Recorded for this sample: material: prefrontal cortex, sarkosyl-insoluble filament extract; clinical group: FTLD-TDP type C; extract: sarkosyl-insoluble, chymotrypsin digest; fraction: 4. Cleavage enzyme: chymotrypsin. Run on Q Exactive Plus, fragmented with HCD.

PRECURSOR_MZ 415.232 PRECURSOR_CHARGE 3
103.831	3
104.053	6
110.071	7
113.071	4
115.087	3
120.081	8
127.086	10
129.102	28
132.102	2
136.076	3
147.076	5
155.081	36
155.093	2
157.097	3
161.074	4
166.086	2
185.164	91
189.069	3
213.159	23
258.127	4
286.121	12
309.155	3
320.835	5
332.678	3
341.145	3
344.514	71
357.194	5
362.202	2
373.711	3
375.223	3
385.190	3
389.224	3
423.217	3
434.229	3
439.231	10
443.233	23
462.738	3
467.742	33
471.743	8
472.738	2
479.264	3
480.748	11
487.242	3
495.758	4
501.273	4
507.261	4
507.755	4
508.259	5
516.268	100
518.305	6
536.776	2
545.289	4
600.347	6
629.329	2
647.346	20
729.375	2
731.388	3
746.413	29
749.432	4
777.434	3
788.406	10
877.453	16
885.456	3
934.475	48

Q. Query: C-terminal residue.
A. A, that is, alanine.

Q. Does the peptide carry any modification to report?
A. Modifications to report: none.

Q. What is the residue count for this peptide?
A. A total of 12 residues.

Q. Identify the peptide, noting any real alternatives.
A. VLPGMVERSKGA
Estimated probability: 0.99

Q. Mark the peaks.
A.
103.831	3 [none]
104.053	6 [immonium M]
110.071	7 [none]
113.071	4 [none]
115.087	3 [none]
120.081	8 [none]
127.086	10 [int PG-CO]
129.102	28 [none]
132.102	2 [none]
136.076	3 [none]
147.076	5 [y2]
155.081	36 [int PG]
155.093	2 [none]
157.097	3 [none]
161.074	4 [int GM-CO]
166.086	2 [none]
185.164	91 [a2]
189.069	3 [int GM]
213.159	23 [b2]
258.127	4 [none]
286.121	12 [int PGM]
309.155	3 [none]
320.835	5 [none]
332.678	3 [none]
341.145	3 [none]
344.514	71 [y10+++]
357.194	5 [none]
362.202	2 [y4]
373.711	3 [y7++]
375.223	3 [none]
385.190	3 [int PGMV]
389.224	3 [none]
423.217	3 [none]
434.229	3 [none]
439.231	10 [y8++]
443.233	23 [none]
462.738	3 [none]
467.742	33 [y9++]
471.743	8 [none]
472.738	2 [none]
479.264	3 [none]
480.748	11 [none]
487.242	3 [none]
495.758	4 [none]
501.273	4 [y5-NH3]
507.261	4 [y10-H2O++]
507.755	4 [y10-NH3++]
508.259	5 [y10-NH3++ iso1]
516.268	100 [y10++]
518.305	6 [y5]
536.776	2 [none]
545.289	4 [none]
600.347	6 [none]
629.329	2 [y6-H2O]
647.346	20 [y6]
729.375	2 [none]
731.388	3 [none]
746.413	29 [y7]
749.432	4 [none]
777.434	3 [none]
788.406	10 [none]
877.453	16 [y8]
885.456	3 [none]
934.475	48 [y9]